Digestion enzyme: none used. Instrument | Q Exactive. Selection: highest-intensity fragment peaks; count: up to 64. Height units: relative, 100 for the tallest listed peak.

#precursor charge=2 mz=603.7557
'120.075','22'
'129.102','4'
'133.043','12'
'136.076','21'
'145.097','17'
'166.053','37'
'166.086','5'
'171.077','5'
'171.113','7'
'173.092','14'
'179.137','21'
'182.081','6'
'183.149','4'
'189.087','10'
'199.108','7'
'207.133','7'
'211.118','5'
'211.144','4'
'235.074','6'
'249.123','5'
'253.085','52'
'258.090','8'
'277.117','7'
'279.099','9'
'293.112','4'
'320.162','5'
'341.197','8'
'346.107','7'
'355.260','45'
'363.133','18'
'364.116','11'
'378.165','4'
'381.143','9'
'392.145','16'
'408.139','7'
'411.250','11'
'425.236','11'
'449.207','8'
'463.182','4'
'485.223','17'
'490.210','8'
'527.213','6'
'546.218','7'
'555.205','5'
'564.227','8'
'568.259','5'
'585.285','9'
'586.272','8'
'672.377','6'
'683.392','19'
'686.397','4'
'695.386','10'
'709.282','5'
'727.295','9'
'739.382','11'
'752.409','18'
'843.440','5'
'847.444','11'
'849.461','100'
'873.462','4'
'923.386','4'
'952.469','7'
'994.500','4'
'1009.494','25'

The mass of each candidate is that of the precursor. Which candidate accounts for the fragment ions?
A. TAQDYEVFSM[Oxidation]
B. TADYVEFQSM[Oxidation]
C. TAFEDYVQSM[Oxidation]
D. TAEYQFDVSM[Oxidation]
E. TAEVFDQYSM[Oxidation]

Which one? C, TAFEDYVQSM[Oxidation]. Ion matches (b and y): 3 for A, 4 for B, 8 for C, 3 for D and 3 for E.

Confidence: very strong, 99%
Fragment ions:
136.076,Imm-Y
145.097,a2
166.053,y1
173.092,b2
189.087,y2-CH4SO
235.074,y2-H2O
253.085,y2
320.162,b3
363.133,y3-H2O
364.116,y3-NH3
378.165,int DYV
381.143,y3
392.145,int FED
408.139,int EDY
449.207,b4
463.182,y4-NH3
546.218,b5-H2O
555.205,int FEDY
564.227,b5
709.282,b6-H2O
727.295,b6